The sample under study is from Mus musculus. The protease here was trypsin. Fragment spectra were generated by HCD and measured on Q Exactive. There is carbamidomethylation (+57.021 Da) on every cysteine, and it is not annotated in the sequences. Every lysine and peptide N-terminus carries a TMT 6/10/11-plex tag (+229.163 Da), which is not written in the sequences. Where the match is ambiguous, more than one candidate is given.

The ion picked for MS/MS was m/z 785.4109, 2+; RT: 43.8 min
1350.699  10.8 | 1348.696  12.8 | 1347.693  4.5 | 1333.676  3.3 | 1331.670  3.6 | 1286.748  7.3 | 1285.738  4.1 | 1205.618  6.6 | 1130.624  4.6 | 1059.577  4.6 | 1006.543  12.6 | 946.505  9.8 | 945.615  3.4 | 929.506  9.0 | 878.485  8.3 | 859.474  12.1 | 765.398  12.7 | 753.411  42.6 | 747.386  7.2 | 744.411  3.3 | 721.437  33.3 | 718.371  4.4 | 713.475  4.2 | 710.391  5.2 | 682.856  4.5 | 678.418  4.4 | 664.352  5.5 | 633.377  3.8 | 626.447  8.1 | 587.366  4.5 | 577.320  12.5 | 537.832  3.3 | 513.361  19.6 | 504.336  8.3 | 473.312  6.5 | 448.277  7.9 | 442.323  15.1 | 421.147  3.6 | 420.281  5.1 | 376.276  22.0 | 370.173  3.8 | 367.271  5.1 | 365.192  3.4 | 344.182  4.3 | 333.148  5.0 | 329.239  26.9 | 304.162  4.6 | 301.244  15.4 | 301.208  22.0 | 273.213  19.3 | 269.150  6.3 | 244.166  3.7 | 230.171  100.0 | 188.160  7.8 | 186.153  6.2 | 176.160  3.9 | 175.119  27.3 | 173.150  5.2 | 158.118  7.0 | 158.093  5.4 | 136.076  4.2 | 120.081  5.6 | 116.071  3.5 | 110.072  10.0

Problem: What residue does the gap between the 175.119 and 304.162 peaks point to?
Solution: Peak-to-peak difference 129.043; matches glutamate (E), residue mass 129.043.

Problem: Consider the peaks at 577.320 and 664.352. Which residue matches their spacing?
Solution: The gap amounts to 87.032; the matching residue is serine (S) at residue mass 87.032.

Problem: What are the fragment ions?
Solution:
- 175.119: y1+
- 304.162: y2+
- 301.208: b1+
- 448.277: b2+
- 577.320: b3+
- 664.352: b4+
- 765.398: b5+
- 878.485: b6+
- 1006.543: b7+
- 158.093: y1-NH3+
- 929.506: y8-CH4SO+
- 1205.618: y10-CH4SO+
- 747.386: b5-H2O+
- 273.213: a1+
- 420.281: a2+
- 753.411: precursor-CH4SO++
- 120.081: imm(F)
- 230.171: tag ion

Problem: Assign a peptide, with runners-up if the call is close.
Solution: AFESTLQLM[Oxidation]ER, probability 0.99

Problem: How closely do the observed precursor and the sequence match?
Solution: Theoretical m/z 785.4108; mass error +0.1 ppm.

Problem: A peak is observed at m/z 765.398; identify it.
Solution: You are looking at b5+ at m/z 765.398, which corresponds to the first 5 residues (AFEST), charge 1+.

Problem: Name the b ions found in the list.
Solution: b1, b2, b3, b4, b5, b6 and b7.